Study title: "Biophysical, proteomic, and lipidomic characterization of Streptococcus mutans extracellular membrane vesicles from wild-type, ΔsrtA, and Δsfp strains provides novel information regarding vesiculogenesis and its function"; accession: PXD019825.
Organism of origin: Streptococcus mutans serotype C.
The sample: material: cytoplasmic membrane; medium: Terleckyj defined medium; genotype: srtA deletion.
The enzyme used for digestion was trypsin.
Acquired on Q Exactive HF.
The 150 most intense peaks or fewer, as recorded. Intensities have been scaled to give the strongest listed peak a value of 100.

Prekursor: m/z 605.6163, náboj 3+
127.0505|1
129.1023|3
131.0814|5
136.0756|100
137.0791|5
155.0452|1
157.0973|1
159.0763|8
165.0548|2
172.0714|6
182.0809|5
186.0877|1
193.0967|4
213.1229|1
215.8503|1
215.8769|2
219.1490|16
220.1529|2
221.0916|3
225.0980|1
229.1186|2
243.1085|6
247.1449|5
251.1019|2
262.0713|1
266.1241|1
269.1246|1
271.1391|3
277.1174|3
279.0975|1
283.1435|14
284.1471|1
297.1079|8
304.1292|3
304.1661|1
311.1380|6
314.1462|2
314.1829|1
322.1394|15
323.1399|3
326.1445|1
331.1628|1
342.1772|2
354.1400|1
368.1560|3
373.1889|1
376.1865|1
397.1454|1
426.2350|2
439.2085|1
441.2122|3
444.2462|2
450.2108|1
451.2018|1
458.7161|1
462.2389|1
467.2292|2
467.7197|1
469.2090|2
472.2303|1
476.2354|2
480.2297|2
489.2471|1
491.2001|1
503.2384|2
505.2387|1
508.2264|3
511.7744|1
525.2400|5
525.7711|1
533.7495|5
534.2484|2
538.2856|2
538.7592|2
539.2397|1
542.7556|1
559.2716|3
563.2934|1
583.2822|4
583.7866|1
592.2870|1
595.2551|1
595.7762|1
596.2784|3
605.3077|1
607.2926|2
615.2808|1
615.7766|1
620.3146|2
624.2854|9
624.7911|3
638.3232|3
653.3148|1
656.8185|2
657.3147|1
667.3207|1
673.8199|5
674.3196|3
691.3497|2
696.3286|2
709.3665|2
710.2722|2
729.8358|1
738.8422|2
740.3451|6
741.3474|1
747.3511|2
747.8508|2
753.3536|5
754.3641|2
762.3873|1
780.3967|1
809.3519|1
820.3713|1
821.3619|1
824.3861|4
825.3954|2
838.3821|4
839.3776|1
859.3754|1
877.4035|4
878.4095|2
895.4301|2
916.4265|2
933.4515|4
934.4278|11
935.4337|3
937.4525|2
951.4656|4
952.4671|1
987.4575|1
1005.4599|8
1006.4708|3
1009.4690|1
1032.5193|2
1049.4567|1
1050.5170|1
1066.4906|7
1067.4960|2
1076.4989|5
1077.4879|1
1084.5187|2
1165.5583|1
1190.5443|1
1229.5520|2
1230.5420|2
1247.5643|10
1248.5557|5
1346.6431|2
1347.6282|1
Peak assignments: 182.0809 -> y1 +Y, 297.1079 -> y2 +D, 538.2856 -> y4 +KL, 653.3148 -> y5 +D, 740.3451 -> y6 +S, 877.4035 -> y7 +H, 439.2085 -> y7^2, 934.4278 -> y8 +G, 467.7197 -> y8^2, 1005.4599 -> y9 +A, 503.2384 -> y9^2, 1076.4989 -> y10 +A, 538.7592 -> y10^2, 1190.5443 -> y11 +N, 595.7762 -> y11^2, 1247.5643 -> y12 +G, 624.2854 -> y12^2, 1346.6431 -> y13 +V, 673.8199 -> y13^2, 747.3511 -> y14^2 +F, 159.0763 -> b2 +TG, 322.1394 -> b3 +Y, 469.2090 -> b4 +F, 279.0975 -> y2-H2O, 916.4265 -> y8-H2O, 458.7161 -> y8-H2O^2, 987.4575 -> y9-H2O, 1229.5520 -> y12-H2O, 1230.5420 -> y12-NH3, 615.2808 -> y12-H2O^2, 738.8422 -> y14-NH3^2, 820.3713 -> y15-NH3^2, 304.1292 -> b3-H2O, 451.2018 -> b4-H2O, 607.2926 -> b6-H2O, 131.0814 -> a2, 441.2122 -> a4, 129.1023 -> int VG-CO, 157.0973 -> int VG, 172.0714 -> int GN, 186.0877 -> int NA, 193.0967 -> int GY-CO, 219.1490 -> int FV-CO, 221.0916 -> int GY, 225.0980 -> int HS, 229.1186 -> int LD, 243.1085 -> int GNA, 247.1449 -> int FV, 266.1241 -> int AGH, 271.1391 -> int VGN, 283.1435 -> int YF-CO, 304.1661 -> int FVG, 311.1380 -> int YF, 314.1462 -> int GNAA, 331.1628 -> int SDK, 342.1772 -> int VGNA, 397.1454 -> int GHSD, 444.2462 -> int SDKL, 467.2292 -> int GYFV, 136.0756 -> Y immonium, 137.0791 -> Y immonium isotope, 220.1529 -> int FV-CO isotope, 284.1471 -> int YF-CO isotope, 323.1399 -> b3 isotope, 615.7766 -> y12-H2O^2 isotope, 624.7911 -> y12^2 isotope, 674.3196 -> y13^2 isotope, 741.3474 -> y6 isotope, 747.8508 -> y14^2 isotope, 878.4095 -> y7 isotope, 935.4337 -> y8 isotope, 1006.4708 -> y9 isotope
Hits:
#1 TGYFVGNAAGHSDKLDY - 99%
Modified residues: none
Chemical formula: C81H115N21O27
Monoisotopic mass: 1813.8271 Da
Precursor error: -0.0 ppm
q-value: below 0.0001
Species: Streptococcus mutans
Measured neutral mass: 1813.827 Da
Order taken from the database: T1-G2, K14-L15